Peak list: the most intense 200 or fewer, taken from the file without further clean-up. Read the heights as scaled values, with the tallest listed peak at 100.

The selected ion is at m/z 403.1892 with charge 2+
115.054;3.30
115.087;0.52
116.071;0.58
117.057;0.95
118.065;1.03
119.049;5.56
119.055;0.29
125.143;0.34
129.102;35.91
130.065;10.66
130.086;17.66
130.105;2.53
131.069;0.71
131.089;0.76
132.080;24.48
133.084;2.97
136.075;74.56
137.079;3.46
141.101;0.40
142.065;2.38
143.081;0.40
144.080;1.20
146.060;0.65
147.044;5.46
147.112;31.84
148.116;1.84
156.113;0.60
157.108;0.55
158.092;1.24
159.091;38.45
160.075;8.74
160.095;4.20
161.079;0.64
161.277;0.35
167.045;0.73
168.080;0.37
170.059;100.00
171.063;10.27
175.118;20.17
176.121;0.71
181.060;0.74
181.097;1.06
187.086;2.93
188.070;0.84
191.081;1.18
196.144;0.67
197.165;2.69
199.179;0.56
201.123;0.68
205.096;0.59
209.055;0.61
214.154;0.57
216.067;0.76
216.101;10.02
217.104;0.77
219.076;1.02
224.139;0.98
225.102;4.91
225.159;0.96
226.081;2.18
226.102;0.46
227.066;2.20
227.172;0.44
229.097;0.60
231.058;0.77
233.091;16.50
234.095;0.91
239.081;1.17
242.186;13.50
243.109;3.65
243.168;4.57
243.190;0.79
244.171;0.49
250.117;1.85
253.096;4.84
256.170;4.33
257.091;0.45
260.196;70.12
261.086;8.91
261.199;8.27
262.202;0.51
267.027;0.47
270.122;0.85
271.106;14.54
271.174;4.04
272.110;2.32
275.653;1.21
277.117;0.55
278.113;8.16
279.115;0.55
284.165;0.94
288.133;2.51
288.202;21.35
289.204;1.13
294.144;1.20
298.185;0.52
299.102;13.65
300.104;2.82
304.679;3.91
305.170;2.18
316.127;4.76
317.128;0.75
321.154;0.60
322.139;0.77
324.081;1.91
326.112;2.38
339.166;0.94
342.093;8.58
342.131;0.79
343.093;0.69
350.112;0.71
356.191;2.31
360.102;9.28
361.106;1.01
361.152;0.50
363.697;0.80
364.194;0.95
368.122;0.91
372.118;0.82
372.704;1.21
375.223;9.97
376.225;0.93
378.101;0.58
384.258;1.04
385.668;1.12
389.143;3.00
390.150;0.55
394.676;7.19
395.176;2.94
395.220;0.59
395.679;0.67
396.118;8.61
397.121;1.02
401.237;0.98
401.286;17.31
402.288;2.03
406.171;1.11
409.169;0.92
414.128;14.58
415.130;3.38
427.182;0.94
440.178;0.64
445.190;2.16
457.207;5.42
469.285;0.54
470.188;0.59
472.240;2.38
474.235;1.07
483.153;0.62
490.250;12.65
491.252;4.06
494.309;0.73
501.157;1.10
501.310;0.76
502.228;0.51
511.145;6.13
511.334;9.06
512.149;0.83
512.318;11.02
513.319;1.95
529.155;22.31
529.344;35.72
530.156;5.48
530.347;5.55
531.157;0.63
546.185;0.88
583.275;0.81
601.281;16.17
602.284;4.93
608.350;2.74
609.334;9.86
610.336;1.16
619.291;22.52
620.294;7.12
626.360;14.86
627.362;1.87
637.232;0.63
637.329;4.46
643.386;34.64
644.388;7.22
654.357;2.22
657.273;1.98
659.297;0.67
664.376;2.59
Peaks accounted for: 129.10 (y1-H2O) | 130.09 (y1-NH3) | 130.11 (y1-H2O iso1) | 131.09 (y1-NH3 iso1) | 147.11 (y1) | 148.12 (y1 iso1) | 159.09 (W immonium) | 160.10 (W immonium iso1) | 242.19 (y2-H2O) | 243.17 (y2-NH3) | 243.19 (y2-H2O iso1) | 244.17 (y2-NH3 iso1) | 260.20 (y2) | 261.20 (y2 iso1) | 262.20 (y2 iso2) | 288.13 (a2) | 299.10 (b2-NH3) | 300.10 (b2-NH3 iso1) | 316.13 (b2) | 317.13 (b2 iso1) | 360.10 (int(Q(+0.98)DD)) | 361.11 (int(Q(+0.98)DD) iso1) | 375.22 (y3) | 376.23 (y3 iso1) | 394.68 (precursor-NH3++) | 395.18 (precursor-NH3++ iso1) | 395.68 (precursor-NH3++ iso2) | 414.13 (b3-NH3) | 415.13 (b3-NH3 iso1) | 472.24 (y4-H2O) | 490.25 (y4) | 491.25 (y4 iso1) | 529.16 (b4-NH3) | 530.16 (b4-NH3 iso1) | 531.16 (b4-NH3 iso2) | 546.19 (b4) | 601.28 (y5-H2O) | 602.28 (y5-H2O iso1) | 619.29 (y5) | 620.29 (y5 iso1)
Interpretation: WQ(+0.98)DDLK, 0.99
Modified residues: deamidation on Q2
Chemical formula: C36H52N8O13
Calculated mass: 804.3654 Da
Matched intensity: 38%
Backbone bonds with an ion: 5 of 5
Protein: MOB kinase activator 3B (MOB3B, Q86TA1)
Residues: 100-105
Neutral mass: 804.364 Da

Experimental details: Taxon: Homo sapiens. Protease for the digest: trypsin. MS2 fragmentation method: HCD.